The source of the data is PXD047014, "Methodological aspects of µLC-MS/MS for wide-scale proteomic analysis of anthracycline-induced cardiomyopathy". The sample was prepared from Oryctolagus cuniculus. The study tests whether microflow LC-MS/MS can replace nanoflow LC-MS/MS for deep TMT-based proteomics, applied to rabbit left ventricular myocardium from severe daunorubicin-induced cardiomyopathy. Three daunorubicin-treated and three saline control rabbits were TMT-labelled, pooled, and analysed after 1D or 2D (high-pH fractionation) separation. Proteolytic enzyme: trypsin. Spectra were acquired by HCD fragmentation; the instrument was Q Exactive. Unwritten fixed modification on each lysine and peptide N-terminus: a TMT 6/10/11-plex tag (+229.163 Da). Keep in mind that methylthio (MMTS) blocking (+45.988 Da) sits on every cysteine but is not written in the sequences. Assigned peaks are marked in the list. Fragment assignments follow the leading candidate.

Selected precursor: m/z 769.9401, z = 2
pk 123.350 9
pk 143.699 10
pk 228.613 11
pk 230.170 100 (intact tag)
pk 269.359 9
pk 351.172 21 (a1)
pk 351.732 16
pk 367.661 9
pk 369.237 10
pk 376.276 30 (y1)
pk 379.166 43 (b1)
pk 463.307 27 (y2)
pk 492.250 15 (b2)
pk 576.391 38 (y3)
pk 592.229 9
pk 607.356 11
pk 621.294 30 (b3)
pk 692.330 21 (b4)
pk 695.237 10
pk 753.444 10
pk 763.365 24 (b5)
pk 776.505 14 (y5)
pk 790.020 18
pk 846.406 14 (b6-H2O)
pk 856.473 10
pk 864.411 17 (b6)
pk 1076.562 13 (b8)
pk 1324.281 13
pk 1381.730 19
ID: CLEAATVLSK
Posterior probability: 0.99
PTMs: only the fixed ones | Share of listed intensity explained: 70% | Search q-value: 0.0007 | Protein: Pyruvate dehydrogenase E1 component subunit beta (PDHB, G1T9V1) | Organism: Oryctolagus cuniculus | Precursor neutral mass: 1537.866 Da | Termini: one end was not made by the enzyme | Residues whose order the peaks leave open: none